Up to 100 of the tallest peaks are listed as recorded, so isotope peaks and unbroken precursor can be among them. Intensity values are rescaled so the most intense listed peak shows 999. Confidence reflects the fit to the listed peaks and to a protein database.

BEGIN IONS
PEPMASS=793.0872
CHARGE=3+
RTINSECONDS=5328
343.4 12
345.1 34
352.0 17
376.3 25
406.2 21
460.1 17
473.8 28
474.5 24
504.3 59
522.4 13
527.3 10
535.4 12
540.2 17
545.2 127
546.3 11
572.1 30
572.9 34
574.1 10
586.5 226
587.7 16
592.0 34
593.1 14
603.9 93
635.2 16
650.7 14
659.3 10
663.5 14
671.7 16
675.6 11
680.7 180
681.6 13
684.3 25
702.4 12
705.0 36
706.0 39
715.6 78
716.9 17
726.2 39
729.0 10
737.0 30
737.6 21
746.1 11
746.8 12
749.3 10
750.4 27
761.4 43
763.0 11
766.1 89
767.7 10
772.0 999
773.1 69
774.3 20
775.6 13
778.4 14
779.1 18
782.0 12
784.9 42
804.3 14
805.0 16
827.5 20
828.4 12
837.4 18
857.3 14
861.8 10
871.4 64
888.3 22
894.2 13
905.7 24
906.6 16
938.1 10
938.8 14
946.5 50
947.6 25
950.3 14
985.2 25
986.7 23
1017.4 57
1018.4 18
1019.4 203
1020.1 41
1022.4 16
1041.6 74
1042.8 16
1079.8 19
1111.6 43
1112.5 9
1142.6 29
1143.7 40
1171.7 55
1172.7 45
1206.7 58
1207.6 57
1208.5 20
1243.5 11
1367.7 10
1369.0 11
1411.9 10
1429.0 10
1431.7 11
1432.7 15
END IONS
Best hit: (+229.16)-DK(+229.16)PFPQPGM(+15.99)TVIGEAC(+57.02)R (confident)
Modifications: a TMT 6/10/11-plex tag on the N-terminus, a TMT 6/10/11-plex tag on K2, oxidation on M9 and carbamidomethylation on C16; Formula: C98[13C]8H171N25[15N]2O30S2; Monoisotopic mass: 2376.2336 Da; Error: +2.6 ppm; Explained intensity: 18%; Residues whose order the peaks leave open: K2-F4, P5-Q6, P7-M9, T10-E14, A15-R17
Peak assignments: 406.2 y3, 1206.7 y11, 603.9 y11++, 345.1 b1, 946.5 b4, 473.8 b4++, 1171.7 b6, 586.5 b6++, 737.0 b9++, 986.7 b14++, 1143.7 a6, 947.6 b4 M+1, 1172.7 b6 M+1

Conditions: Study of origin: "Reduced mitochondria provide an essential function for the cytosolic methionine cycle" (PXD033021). The sample was obtained from Paratrimastix pyriformis. The sample: material: cells; tmt channels: differential centrifugation subcellular fractions (LOPIT). Digestion of the proteins employed trypsin. The fragmentation method was CID, and the measurements were made on Orbitrap Fusion. MS2 resolution: low (0.5 m/z tolerance).